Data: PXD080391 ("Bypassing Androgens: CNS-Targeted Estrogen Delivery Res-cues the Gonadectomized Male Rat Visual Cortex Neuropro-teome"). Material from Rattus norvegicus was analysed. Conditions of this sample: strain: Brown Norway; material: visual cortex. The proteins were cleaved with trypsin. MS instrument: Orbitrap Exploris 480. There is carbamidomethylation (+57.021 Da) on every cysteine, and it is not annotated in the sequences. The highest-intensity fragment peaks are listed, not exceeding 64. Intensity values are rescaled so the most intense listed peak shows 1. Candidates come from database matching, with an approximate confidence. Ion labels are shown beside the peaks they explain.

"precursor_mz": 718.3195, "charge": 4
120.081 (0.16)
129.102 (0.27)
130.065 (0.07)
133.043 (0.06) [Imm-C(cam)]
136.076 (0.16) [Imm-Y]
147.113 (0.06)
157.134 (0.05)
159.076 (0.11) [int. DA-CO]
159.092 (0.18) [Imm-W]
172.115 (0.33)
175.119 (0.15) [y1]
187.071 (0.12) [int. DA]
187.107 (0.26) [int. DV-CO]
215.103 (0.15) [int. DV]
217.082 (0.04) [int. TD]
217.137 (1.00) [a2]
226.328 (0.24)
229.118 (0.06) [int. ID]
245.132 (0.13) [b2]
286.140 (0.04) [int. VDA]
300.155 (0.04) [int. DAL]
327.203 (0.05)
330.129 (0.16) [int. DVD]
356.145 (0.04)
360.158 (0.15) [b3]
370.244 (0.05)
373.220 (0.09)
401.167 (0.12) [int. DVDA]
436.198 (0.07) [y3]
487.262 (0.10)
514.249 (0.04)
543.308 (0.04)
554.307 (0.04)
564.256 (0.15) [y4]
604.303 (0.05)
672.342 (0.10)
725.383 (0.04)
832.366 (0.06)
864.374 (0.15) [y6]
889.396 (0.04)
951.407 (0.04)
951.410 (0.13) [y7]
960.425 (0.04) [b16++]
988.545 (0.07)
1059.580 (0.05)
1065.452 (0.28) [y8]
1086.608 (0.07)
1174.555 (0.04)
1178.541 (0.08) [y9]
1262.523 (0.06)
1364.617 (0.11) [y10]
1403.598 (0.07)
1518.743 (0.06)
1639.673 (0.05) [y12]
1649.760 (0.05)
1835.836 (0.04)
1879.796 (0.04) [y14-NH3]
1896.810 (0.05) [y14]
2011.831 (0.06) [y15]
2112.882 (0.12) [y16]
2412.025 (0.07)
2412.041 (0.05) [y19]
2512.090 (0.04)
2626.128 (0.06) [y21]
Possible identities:
1. MIDVDALTDKECDWLNSYHQTCR (confidence 0.99)
Elemental formula: C120H184N34O42S3
Calculated mass: 2869.2469 Da
Share of listed intensity explained: 63%
Bonds covered: 15 of 22
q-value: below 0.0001
Protein: Xaa-Pro aminopeptidase 1 (Xpnpep1, O54975)
Neutral mass: 2869.249 Da
Residues the ladder does not order: M1-I2, D5-L7, K10-E11, C12-D13, Y18-H19, T21-C22
Further peaks fit a co-eluting peptide: AKVAPEEVSEVIFGHVLTAGCGQNPTR [z=4] - b4 370.244, y3 373.220, y4 487.262, y6 672.342, b7 725.383, y8 889.396, y11 1174.555